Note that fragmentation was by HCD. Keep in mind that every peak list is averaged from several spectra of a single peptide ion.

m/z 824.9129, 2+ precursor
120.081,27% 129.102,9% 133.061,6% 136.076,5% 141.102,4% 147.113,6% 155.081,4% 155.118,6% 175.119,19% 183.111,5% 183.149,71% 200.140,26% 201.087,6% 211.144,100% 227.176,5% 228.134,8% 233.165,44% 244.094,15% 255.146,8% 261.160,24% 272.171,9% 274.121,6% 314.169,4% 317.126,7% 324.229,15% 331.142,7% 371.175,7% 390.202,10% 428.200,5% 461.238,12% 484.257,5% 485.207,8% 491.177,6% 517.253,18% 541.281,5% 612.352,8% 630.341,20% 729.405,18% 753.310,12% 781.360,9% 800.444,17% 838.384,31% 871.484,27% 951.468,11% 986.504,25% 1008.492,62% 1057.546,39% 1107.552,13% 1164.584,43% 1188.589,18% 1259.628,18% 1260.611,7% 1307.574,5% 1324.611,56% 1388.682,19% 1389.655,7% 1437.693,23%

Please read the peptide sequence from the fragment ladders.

The precursor's neutral mass is 1647.811 Da, given m/z 824.9129 and charge 2+.

The y ladder begins at 19.018 (water plus a proton) and is read from the C-terminus:
y1 175.119: +156.101 = R
y2 272.171: +97.052 = P
y? 517.253: +245.082 = a mass that would fit M + N
y? 630.341: +113.088 = L/I
y? 729.405: +99.064 = V
y? 800.444: +71.039 = A
y? 871.484: +71.040 = A
y? 986.504: +115.020 = D
y? 1057.546: +71.042 = A
y? 1188.589: +131.043 = M
y? 1259.628: +71.039 = A
y? 1388.682: +129.054 = E
Interval from the last y ion to the full peptide (MH+): 260.14 = a mass that would fit F + L/I, or L/I + M(+15.99)

b-ion series, N-terminus onward, starting at 1.007 (a proton):
b2 261.160: +260.153 = a mass that would fit F + L/I
b3 390.202: +129.042 = E
b4 461.238: +71.036 = A

Together the steps give [260.153 Da]EAMADAAVL[245.082 Da]PR, with each open stretch written as its mass. Any L could be I.

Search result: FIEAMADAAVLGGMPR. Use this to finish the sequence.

FI accounts for the 260.153 gap (calc. 260.152).
GGM accounts for the 245.082 gap (calc. 245.083).
The whole peptide comes to 1647.811 Da, against 1647.811 measured.

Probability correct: 0.99
Matched peaks: 175.119 = y1+, 272.171 = y2+, 517.253 = y5+, 630.341 = y6+, 729.405 = y7+, 800.444 = y8+, 871.484 = y9+, 986.504 = y10+, 1057.546 = y11+, 1188.589 = y12+, 1259.628 = y13+, 1388.682 = y14+, 261.160 = b2+, 390.202 = b3+, 461.238 = b4+, 255.146 = y2-NH3+, 233.165 = a2+, 228.134 = internal LGG, 274.121 = internal AMA, 314.169 = internal IEA, 120.081 = imm F, 1260.611 = y13+ M+1